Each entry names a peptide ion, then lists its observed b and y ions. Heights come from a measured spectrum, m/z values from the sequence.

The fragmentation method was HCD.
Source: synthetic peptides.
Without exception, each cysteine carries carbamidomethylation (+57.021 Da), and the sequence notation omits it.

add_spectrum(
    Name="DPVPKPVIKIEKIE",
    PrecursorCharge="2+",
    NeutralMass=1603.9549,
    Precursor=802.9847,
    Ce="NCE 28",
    Mz=[213.087,261.145,312.155,389.239,409.208,518.282,534.837,598.884,608.869,631.366,647.411,672.916,696.945,729.458,745.471,759.461,846.508,872.545,974.603,1068.666,1087.687,1196.761,1216.730,1293.814],
    RelativeIntensity=[110,40,130,80,10,40,130,30,20,20,719,190,80,310,999,40,20,20,20,260,30,20,30,230],
    ann=["b2","y2","b3","y3","b4","y4","y9^2","y10^2","b11^2","y5","y11^2","b12^2","y12^2","b13^2","y13^2","y6","b8","y7","b9","y9","b10","y10","b11","y11"]
)

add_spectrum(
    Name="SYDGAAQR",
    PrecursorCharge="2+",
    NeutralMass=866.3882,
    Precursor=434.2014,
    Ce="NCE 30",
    Mz=[175.119,251.103,303.178,366.130,374.215,445.252,502.273,617.300,780.363],
    RelativeIntensity=[160,130,30,30,110,60,559,999,20],
    ann=["y1","b2","y2","b3","y3","y4","y5","y6","y7"]
)

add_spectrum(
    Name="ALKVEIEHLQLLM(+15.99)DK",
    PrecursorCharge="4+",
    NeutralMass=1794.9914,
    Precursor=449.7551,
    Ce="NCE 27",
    Mz=[147.113,185.128,261.633,262.140,271.171,313.223,318.175,387.892,409.175,412.292,438.747,460.764,507.276,517.306,522.259,537.964,541.334,571.797,575.659,581.335,628.339,635.343,637.877,654.419,692.861,694.419,742.395,763.402,783.461,806.442,876.486,920.520,1013.545,1142.587],
    RelativeIntensity=[221,182,39,156,52,39,39,52,636,91,39,195,156,156,428,999,169,221,882,636,285,272,272,13,272,13,818,143,65,39,117,13,39,13],
    ann=["y1","b2","y4^2","y2","b5^2","b3","y5^2","b10^3","y3","b4","y7^2","b8^2","y8^2","b9^2","y4","y13^3","b5","y9^2","y14^3","b10^2","y10^2","y5","b11^2","b6","y11^2","b12^2","y12^2","y6","b7","y13^2","y7","b8","y8","y9"]
)